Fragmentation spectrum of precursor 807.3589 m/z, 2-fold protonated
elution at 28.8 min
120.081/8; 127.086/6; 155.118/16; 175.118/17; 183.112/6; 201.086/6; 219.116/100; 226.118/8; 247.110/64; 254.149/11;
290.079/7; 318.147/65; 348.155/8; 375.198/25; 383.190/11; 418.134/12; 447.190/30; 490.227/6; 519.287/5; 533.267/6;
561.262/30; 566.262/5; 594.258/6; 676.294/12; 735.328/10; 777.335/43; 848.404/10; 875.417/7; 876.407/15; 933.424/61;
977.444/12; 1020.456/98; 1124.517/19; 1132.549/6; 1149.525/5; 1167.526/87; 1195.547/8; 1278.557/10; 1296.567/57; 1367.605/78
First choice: M[+15.9949]VAEFSGVTDADAER - confident, 99%
PTMs: oxidation on M1
Calculated monoisotopic mass: 1612.7039 Da
Mass error: -0.4 ppm
Share of listed intensity explained: 87%
Marked peaks: {"120.081": "immonium F", "175.118": "y1", "183.112": "b2-CH4SO", "201.086": "internal AE", "219.116": "a2", "247.110": "b2", "254.149": "b3-CH4SO", "318.147": "b3", "348.155": "internal AEF", "375.198": "y3", "383.190": "b4-CH4SO", "447.190": "b4", "490.227": "y4", "561.262": "y5", "566.262": "a5", "594.258": "b5", "676.294": "y6", "777.335": "y7", "876.407": "y8", "933.424": "y9", "1020.456": "y10", "1149.525": "y11-H2O", "1167.526": "y11", "1278.557": "y12-H2O", "1296.567": "y12", "1367.605": "y13"}

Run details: The digest was prepared with trypsin. Fragmentation technique: HCD.